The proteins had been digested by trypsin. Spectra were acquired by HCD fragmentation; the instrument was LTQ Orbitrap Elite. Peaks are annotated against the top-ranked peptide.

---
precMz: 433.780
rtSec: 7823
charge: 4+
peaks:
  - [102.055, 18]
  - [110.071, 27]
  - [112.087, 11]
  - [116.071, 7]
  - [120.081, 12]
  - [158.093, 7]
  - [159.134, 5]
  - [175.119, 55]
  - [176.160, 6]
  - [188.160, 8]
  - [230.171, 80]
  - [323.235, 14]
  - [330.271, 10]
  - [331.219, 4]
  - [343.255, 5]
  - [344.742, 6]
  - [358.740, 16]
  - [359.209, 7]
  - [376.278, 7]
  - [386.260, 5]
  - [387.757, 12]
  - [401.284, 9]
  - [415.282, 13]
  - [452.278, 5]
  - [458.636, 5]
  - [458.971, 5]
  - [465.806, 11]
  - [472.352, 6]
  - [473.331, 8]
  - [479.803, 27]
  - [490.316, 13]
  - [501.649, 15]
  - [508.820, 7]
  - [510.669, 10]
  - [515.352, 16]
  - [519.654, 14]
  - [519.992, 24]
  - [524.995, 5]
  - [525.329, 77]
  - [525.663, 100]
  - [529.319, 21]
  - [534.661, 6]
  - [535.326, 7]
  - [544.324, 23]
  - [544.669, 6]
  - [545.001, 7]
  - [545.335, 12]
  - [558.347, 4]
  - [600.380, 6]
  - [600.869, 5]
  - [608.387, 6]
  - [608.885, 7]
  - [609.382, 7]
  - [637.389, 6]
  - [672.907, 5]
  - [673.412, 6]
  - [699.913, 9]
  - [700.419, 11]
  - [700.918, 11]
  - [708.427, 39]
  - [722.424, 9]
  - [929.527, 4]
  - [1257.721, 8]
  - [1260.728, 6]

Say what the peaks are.
y1 +R 175.119 | y3++ +LK[TMT6plex] 323.235 | y4++ +E 387.757 | y5++ +E 452.278 | y6++ +L 508.820 | y7+++ +K[TMT6plex] 458.636 | b2++ +[TMT6plex]-EK[TMT6plex] 358.740 | b3++ +L 415.282 | b4++ +E 479.803 | b5++ +E 544.324 | b6++ +L 600.869 | y1-NH3 158.093 | y2-NH3 515.352 | a1 331.219 | immonium E 102.055 | immonium R-NH3 112.087 | cleaved tag 230.171 | y7+++ iso1 458.971

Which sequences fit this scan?
[TMT6plex]-EK[TMT6plex]LEELK[TMT6plex]R
Reliability: 99%

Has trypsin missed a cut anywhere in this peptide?
Uncut after K2 and K7; total 2.

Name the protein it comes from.
Putative RNA-binding protein Luc7-like 2 (Luc7l2, Q7TNC4), residues 223 to 230.

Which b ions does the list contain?
b2, b3, b4, b5 and b6.

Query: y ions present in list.
y1, y3, y4, y5, y6 and y7.